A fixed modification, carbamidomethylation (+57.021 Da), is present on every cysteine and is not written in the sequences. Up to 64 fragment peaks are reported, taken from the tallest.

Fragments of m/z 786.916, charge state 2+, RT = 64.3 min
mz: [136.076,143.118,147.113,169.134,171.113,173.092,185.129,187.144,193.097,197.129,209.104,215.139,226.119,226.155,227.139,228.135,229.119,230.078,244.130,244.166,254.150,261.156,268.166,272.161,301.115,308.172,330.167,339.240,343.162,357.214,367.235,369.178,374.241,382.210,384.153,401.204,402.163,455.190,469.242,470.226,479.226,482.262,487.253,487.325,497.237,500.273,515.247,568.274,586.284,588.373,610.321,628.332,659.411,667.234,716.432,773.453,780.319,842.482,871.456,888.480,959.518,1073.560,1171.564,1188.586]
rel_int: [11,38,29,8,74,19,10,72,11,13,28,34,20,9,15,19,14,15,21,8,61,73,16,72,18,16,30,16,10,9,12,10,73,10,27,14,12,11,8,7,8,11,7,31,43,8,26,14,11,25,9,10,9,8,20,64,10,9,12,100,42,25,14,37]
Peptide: VATLDNAN(deam)GGATILNK (99%)
Modified residues: deamidation on N8
Chemical formula: C66H113N19O25
Calculated mass: 1571.8155 Da
Intensity explained: 75%
Cleavages seen: 14 of 15
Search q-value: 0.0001
Taxon: Fusobacterium nucleatum
Precursor neutral mass: 1571.817 Da
Order not shown by the fragments: V1-A2
Matched peaks:
y1: 147.113
y2: 261.156
y3: 374.241
y4: 487.325
y5: 588.373
y6: 659.411
y7: 716.432
y8: 773.453
y9: 888.480
y10: 959.518
y11: 1073.560
y12: 1188.586
b2: 171.113
b3: 272.161
b5: 500.273
y2-NH3: 244.130
y3-NH3: 357.214
y9-NH3: 871.456
y12-NH3: 1171.564
y12-NH3++: 586.284
b3-H2O: 254.150
b4-H2O: 367.235
b5-H2O: 482.262
a2: 143.118
a3: 244.166
int(AT): 173.092
int(TL-CO): 187.144
int(TL-H2O): 197.129
int(TL): 215.139
int(LN): 228.135
int(LD): 229.119
int(DN): 230.078
int(DNA): 301.115
int(TLD): 330.167
int(LDN): 343.162
int(ATLD): 401.204

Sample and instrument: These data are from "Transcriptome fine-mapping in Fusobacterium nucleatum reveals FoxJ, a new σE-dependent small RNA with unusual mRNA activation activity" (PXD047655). The specimen is from Fusobacterium nucleatum subsp. nucleatum ATCC 23726. Conditions of this sample: strain: ATCC 23726; material: cells; genome: NZ_CP028109.1. The protein sample was treated with trypsin for digestion. How were the spectra acquired? On Orbitrap Fusion, using HCD.